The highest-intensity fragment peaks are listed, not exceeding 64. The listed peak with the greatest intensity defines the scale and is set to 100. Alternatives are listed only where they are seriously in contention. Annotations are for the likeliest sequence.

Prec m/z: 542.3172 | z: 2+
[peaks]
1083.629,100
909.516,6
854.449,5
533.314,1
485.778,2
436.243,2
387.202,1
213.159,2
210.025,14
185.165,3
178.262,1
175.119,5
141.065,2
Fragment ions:
| m/z | ion |
|---|---|
| 175.12 | y1 +R |
| 387.20 | y3 +PD |
| 436.24 | y7 2+ |
| 485.78 | y8 2+ +V |
| 213.16 | b2 +IV |
| 909.52 | b8 |
| 854.45 | y7-NH3 |
| 185.17 | a2 |
| 533.31 | precursor-H2O 2+ |
| 1083.63 | precursor |
Hits:
1. IVSQIRPDR (very strong, 99%)
PTMs: none
Elemental formula: C46H82N16O14
Monoisotopic mass: 1082.6196 Da
Error: +0.2 ppm
Matched intensity: 88%
Backbone bonds with an ion: 4 of 8
Observed mass: 1082.620 Da

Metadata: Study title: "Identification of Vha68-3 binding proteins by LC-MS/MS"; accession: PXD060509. The biological source of the sample is Drosophila melanogaster. Experimental condition: strain: S2 cell line; material: cells; extract: anti-HA immunoprecipitate, in-gel digest. Protease for the digest: trypsin. The measurements were made on Orbitrap Fusion Lumos. Fragments with a clear isotope pattern were recalculated as singly charged ions.